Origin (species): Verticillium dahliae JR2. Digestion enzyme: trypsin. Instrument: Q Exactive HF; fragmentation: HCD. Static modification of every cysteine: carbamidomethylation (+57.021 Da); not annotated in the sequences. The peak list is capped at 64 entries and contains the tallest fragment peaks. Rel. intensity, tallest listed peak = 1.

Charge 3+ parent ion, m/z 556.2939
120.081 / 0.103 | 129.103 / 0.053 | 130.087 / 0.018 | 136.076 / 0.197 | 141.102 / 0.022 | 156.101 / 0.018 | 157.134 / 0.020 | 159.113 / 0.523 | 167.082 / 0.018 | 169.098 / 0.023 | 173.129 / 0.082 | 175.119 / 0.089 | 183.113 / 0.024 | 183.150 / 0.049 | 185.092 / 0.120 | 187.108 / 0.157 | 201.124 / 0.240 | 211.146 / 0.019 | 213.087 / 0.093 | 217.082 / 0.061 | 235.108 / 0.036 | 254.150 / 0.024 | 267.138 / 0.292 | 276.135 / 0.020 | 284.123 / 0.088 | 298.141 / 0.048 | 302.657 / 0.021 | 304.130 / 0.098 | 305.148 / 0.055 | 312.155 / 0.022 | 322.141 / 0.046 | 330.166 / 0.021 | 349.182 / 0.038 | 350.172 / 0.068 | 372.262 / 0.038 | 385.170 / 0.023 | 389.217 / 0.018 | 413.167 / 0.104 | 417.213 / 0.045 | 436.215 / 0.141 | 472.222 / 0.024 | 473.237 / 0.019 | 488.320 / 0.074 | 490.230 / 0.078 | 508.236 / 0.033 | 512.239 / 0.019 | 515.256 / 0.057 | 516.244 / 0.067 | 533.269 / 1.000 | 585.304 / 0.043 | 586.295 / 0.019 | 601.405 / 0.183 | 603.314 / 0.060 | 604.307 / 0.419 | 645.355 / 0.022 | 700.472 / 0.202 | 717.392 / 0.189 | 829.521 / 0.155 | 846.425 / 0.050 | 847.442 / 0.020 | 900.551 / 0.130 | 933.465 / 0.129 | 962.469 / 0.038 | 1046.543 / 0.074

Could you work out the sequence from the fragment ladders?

Converting the precursor at m/z 556.2939 (3+) to neutral mass gives 1665.860 Da.

The y ladder begins at 19.018 (water plus a proton) and is read from the C-terminus:
y1 175.119: +156.101 = R
y3 349.182: +174.063 = tentatively S + S
y4 436.215: +87.033 = S
y5 533.269: +97.054 = P
y6 604.307: +71.038 = A
y7 717.392: +113.085 = L/I
y8 846.425: +129.033 = E
y9 933.465: +87.040 = S
y10 1046.543: +113.078 = L/I
How far from the last y ion to MH+? 620.32 = residues not identified by this step

The b ions, taken from the N-terminus, build up from a proton (1.007):
b2 187.108: +186.101 = possibly S + V (order not shown)
b3 350.172: +163.064 = Y
b5 508.236: +158.064 = possibly A + S, or G + T (order not shown)

Joining the ladders at b 508.236 and y 1046.543: 113.10 = L/I

That gives [gap 186.101]Y[gap 158.064]LLSELAPS[gap 174.063]R; these steps do not settle the rest. Each L may be isoleucine.

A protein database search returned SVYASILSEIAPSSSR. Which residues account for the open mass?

SV accounts for the 186.101 gap (calc. 186.100).
AS accounts for the 158.064 gap (calc. 158.069).
SS accounts for the 174.063 gap (calc. 174.064).
The peptide's calculated mass is 1665.857 Da.

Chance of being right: 99%
Peak labels: 175.12 -> y1 | 349.18 -> y3 | 436.22 -> y4 | 533.27 -> y5 | 267.14 -> y5^2+ | 604.31 -> y6 | 302.66 -> y6^2+ | 717.39 -> y7 | 846.43 -> y8 | 933.47 -> y9 | 1046.54 -> y10 | 187.11 -> b2 | 350.17 -> b3 | 508.24 -> b5 | 515.26 -> y5-18 | 516.24 -> y5-17 | 586.30 -> y6-18 | 169.10 -> b2-18 | 490.23 -> b5-18 | 603.31 -> b6-18 | 159.11 -> a2 | 167.08 -> int PS-18 | 173.13 -> int SI-28 | 183.11 -> int SI-18 | 185.09 -> int PS | 201.12 -> int SI | 217.08 -> int SE | 235.11 -> int YA | 304.13 -> int YAS-18 | 312.16 -> int LSE-18 | 322.14 -> int YAS | 330.17 -> int LSE | 136.08 -> imm. Y
Probably mixed in: DPAEVISLLR (2+), giving 213.09 -> b2 | 284.12 -> b3 | 413.17 -> b4 | 488.32 -> y4 | 512.24 -> b5 | 601.41 -> y5 | 700.47 -> y6 | 829.52 -> y7 | 900.55 -> y8